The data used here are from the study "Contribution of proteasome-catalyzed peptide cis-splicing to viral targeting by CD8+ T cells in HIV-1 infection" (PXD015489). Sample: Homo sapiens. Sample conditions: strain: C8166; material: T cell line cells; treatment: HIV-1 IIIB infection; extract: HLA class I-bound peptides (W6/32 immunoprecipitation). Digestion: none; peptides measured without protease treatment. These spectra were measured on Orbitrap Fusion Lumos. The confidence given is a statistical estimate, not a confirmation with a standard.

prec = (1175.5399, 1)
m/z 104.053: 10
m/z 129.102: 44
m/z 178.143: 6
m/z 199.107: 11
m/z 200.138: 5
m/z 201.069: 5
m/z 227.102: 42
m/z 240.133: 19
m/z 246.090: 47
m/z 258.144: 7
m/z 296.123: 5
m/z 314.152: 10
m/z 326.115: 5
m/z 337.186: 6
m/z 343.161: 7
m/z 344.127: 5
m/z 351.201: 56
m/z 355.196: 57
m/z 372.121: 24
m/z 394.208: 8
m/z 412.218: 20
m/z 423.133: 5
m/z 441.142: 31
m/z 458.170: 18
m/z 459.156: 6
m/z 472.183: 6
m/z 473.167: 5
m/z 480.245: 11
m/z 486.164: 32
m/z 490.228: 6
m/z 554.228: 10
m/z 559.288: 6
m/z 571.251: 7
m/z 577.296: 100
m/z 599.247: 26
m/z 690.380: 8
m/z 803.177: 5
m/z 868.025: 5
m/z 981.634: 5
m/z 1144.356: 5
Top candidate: (-17.03)-QEMNIPEKGF
Estimated confidence: very strong
Runners-up: none in contention
Molecular formula: C52H78N12O17S; Calculated mass: 1174.5329 Da; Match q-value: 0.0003; Order not fixed by the main ion series: Q1-M3, K8-F10
Matched peaks: immonium M = 104.053 | int(PE-28) = 199.107 | int(PE) = 227.102 | int(EK-18) = 240.133 | int(MN) = 246.090 | int(EK) = 258.144 | int(PEK-18) = 337.186 | a3 = 344.127 | y3 = 351.201 | int(PEK) = 355.196 | b3 = 372.121 | int(PEKG) = 412.218 | a4 = 458.170 | y4 = 480.245 | b4 = 486.164 | y5-18 = 559.288 | a5 = 571.251 | y5 = 577.296 | b5 = 599.247 | y6 = 690.380